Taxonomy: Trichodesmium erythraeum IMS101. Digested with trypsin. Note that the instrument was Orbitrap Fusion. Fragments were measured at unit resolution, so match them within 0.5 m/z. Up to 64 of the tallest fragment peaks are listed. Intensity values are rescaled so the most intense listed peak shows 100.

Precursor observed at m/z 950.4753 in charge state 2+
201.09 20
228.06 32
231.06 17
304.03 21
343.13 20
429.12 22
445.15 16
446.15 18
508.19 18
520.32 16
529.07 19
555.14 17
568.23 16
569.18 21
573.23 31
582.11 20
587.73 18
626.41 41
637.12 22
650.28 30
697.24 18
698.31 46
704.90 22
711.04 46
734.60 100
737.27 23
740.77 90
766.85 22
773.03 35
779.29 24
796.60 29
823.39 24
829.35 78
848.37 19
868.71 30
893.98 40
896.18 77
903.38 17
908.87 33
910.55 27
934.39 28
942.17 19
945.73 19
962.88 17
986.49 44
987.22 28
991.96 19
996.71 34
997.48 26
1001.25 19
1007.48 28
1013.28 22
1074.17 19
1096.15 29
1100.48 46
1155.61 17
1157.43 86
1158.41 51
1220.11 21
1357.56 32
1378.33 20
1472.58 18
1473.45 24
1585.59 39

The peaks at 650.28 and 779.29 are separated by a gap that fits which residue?
Spacing 129.01 -> glutamate (E), residue mass 129.04.

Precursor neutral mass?
Taking the proton mass 1.00728 off the m/z and then multiplying by 2 gives 1898.936 Da.

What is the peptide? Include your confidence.
VTNLDTVGSAYEYLQAR, firm

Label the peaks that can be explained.
m/z 201.09: b2
m/z 228.06: y2-H2O
m/z 650.28: y5
m/z 737.27: y13^2+
m/z 779.29: y6
m/z 1013.28: y8
m/z 1100.48: y9
m/z 1157.43: y10
m/z 1158.41: y10 isotope
m/z 1357.56: y12
m/z 1472.58: y13
m/z 1585.59: y14